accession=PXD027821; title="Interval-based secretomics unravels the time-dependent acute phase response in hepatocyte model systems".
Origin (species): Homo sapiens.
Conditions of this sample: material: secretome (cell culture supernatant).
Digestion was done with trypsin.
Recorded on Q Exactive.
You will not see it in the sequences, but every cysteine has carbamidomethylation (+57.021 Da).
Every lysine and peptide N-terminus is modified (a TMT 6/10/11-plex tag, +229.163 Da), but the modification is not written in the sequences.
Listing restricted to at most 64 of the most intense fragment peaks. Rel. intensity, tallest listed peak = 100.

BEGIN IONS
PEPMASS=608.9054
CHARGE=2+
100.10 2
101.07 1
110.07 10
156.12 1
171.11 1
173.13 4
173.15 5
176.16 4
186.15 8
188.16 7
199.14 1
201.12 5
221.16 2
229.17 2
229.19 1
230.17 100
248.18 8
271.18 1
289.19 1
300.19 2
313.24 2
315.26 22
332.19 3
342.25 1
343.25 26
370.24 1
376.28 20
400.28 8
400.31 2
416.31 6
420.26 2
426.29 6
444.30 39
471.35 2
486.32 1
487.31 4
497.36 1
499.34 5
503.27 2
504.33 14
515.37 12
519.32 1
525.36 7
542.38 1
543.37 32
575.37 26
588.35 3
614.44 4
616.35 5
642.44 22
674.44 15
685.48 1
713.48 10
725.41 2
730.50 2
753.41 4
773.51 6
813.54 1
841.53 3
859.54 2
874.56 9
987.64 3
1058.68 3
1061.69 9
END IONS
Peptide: LTVVAQK
Reliability: 99%
PTMs: only the fixed ones
Molecular formula: C50[13C]8H103N11[15N]2O14
Calculated mass: 1215.7957 Da
Precursor error: +0.5 ppm
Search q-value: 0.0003
Protein match: Stalled ribosome sensor GCN1 (GCN1, Q92616)
Position in protein: 353-359
Neutral mass: 1215.796 Da
Order not shown by the fragments: none
Interpreted peaks:
m/z 230.17: whole tag
m/z 444.30: b2
m/z 543.37: b3
m/z 343.25: b1
m/z 575.37: y3
m/z 642.44: b4
m/z 315.26: a1
m/z 376.28: y1
m/z 674.44: y4
m/z 504.33: y2
m/z 515.37: a3
m/z 713.48: b5
m/z 874.56: y6
m/z 525.36: b3-H2O
m/z 426.29: b2-H2O
m/z 773.51: y5
m/z 416.31: a2
m/z 201.12: internal TV
m/z 173.13: internal TV-CO
m/z 614.44: a4
m/z 487.31: y2-NH3
m/z 841.53: b6
m/z 300.19: internal TVV
m/z 486.32: y2-H2O
m/z 101.07: imm(Q)
m/z 171.11: internal VA
m/z 685.48: a5
m/z 199.14: internal VV
m/z 813.54: a6